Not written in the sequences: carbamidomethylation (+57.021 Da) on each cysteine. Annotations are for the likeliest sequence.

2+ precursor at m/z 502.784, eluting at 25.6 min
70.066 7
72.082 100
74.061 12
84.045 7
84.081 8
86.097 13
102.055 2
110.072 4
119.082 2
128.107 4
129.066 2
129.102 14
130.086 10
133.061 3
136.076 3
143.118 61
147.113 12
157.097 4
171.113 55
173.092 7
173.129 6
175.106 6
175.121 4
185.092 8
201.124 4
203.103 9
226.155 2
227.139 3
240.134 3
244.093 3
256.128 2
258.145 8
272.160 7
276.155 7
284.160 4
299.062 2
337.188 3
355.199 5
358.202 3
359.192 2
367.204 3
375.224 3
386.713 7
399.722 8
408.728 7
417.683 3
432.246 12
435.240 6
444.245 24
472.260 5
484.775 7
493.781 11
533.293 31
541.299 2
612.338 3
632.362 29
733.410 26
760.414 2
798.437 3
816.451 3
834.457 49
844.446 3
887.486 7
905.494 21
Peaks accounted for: 147.113 -> y1 | 276.155 -> y2 | 375.224 -> y3 | 432.246 -> y4 | 533.293 -> y5 | 632.362 -> y6 | 733.410 -> y7 | 367.204 -> y7²⁺ | 834.457 -> y8 | 905.494 -> y9 | 171.113 -> b2 | 272.160 -> b3 | 129.102 -> y1-H2O | 130.086 -> y1-NH3 | 258.145 -> y2-H2O | 816.451 -> y8-H2O | 408.728 -> y8-H2O²⁺ | 887.486 -> y9-H2O | 444.245 -> y9-H2O²⁺ | 355.199 -> b4-H2O | 612.338 -> b7-H2O | 143.118 -> a2 | 493.781 -> parent-H2O²⁺ | 157.097 -> int(GV) | 173.092 -> int(AT) | 173.129 -> int(TV-CO) | 175.106 -> int(TT-CO) | 185.092 -> int(TT-H2O) | 201.124 -> int(TV) | 203.103 -> int(TT) | 359.192 -> int(TVTG) | 72.082 -> imm V | 74.061 -> imm T | 84.045 -> imm E-H2O | 84.081 -> imm K-NH3 | 102.055 -> imm E
Potential peptides:
#1 VATTVTGVEK	99%
Modifications: none; Monoisotopic mass: 1003.5550 Da; Matched intensity: 83%; Backbone bonds with an ion: 9 of 9; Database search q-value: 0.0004; Protein: Dihydrolipoyl dehydrogenase (lpdA, A0ABX6ELI7); Location: 247-256; Neutral mass: 1003.553 Da

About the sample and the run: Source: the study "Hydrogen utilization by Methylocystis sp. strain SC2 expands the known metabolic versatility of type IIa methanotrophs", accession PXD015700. The sample originates from Methylocystis hydrogenophila. Sample conditions: strain: SC2; material: cells. The protease here was trypsin. The mass spectrometer used for acquisition was Q Exactive.